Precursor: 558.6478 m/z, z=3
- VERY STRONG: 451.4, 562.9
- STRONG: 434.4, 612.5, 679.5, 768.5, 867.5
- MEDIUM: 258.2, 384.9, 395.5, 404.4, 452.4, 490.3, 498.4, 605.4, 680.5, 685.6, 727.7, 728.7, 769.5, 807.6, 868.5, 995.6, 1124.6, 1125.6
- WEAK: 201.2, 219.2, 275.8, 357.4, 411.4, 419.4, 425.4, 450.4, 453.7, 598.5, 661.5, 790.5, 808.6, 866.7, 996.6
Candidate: (itraq8)-NADYVQEVK(itraq8)
Estimated confidence: 99%
Formula: C60[13C]14H120N18[15N]2O23 | Theoretical neutral mass: 1672.9246 Da | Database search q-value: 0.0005 | Source protein: Vesicle amine transport 1-like (Vat1l, M0R3N4)
Annotated peaks: y1 = 451.4 | y2 2+ = 275.8 | y3 = 679.5 | y4 = 807.6 | y4 2+ = 404.4 | y5 2+ = 453.7 | b1 = 419.4 | b2 = 490.3 | b3 = 605.4 | b4 = 768.5 | b4 2+ = 384.9 | b5 = 867.5 | b5 2+ = 434.4 | b6 = 995.6 | b6 2+ = 498.4 | b7 = 1124.6 | b7 2+ = 562.9 | b8 2+ = 612.5 | y3-H2O = 661.5 | y4-NH3 = 790.5 | y4-H2O 2+ = 395.5 | b5-H2O 2+ = 425.4 | y1 isotope = 452.4 | y3 isotope = 680.5 | b4 isotope = 769.5 | y4 isotope = 808.6 | b5 isotope = 868.5 | b6 isotope = 996.6 | b7 isotope = 1125.6

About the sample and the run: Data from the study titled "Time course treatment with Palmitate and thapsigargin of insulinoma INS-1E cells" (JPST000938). Taxonomy: Rattus rattus. Sample details: material: INS-1E insulinoma cells; strain: INS-1E. Enzyme: trypsin. Instrument used: LTQ Orbitrap Velos. Fragmentation used: CID. Low-resolution MS/MS; allow 0.5 m/z on fragment masses.